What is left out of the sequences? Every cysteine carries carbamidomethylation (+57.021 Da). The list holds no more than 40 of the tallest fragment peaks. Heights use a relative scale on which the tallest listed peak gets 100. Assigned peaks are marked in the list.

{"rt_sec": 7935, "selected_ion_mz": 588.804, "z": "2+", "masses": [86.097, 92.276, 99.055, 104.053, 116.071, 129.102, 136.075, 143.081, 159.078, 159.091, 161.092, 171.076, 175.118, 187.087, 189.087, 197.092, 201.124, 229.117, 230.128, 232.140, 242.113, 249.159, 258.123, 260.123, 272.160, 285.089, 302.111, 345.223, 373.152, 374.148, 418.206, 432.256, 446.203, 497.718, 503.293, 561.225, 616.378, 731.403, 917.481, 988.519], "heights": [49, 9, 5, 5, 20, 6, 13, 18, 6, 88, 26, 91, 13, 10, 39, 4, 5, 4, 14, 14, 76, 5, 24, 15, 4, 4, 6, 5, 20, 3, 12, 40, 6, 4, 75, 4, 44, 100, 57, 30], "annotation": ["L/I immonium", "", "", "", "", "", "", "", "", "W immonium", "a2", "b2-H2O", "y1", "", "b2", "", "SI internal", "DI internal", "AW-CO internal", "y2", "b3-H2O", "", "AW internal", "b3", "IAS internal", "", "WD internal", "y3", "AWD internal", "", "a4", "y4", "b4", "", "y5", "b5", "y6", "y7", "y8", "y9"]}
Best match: STAWDIASIGR
Conf.: secure
Other contenders: none in contention
Cleavages seen: 9 of 10
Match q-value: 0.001
Protein: Uncharacterized protein (THAPSDRAFT_24512, B8CAG8)
Residues: 35-45
Specificity: one end was not made by the enzyme
Residues the ladder does not order: S1-T2

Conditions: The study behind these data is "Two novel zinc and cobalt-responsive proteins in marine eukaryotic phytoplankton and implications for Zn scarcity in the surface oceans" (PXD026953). Recorded for this sample: organism: Thalassiosira pseudonana; strain: CCMP1335; material: whole cells; treatment: zinc added (no cobalt); time: log phase; medium: EDTA-buffered trace metal seawater medium. The digesting enzyme was trypsin. Instrument | Q Exactive.